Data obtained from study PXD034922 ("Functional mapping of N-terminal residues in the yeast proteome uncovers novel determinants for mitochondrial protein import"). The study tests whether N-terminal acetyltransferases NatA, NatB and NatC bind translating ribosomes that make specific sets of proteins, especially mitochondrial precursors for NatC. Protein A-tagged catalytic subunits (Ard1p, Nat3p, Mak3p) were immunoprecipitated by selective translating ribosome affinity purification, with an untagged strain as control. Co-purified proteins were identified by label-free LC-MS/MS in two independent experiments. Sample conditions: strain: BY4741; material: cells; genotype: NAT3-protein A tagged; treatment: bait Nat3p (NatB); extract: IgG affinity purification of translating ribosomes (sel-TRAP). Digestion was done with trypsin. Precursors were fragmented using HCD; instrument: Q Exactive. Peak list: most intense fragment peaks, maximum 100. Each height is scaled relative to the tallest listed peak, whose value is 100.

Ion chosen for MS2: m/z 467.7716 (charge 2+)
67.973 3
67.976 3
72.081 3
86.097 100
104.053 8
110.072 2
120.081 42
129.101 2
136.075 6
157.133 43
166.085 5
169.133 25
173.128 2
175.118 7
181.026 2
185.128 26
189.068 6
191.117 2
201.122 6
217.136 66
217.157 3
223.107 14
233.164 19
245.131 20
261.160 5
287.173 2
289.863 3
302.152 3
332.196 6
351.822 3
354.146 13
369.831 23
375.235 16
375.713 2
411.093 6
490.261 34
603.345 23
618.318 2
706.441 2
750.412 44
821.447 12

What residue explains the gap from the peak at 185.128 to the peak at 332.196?
They sit 147.068 apart, and that matches phenylalanine (F) (residue mass 147.068).

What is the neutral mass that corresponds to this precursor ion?
933.529 Da = 2 × (m/z − 1.00728).

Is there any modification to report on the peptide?
No, nothing to report.

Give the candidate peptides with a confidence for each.
LAFLDSIR (0.99)

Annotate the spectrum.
[(86.097, "L/I immonium"), (120.081, "F immonium"), (157.133, "a2"), (173.128, "internal SI-CO"), (175.118, "y1"), (185.128, "b2"), (201.122, "internal SI"), (233.164, "internal FL-CO"), (261.160, "internal FL"), (332.196, "b3"), (375.235, "y3"), (375.713, "y6^2+"), (490.261, "y4"), (603.345, "y5"), (750.412, "y6"), (821.447, "y7")]

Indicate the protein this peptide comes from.
Vacuolar membrane-associated protein IML1 (IML1, P47170), residues 239 to 246.

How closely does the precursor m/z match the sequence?
Calculation gives m/z 467.7715, hence an error of +0.3 ppm.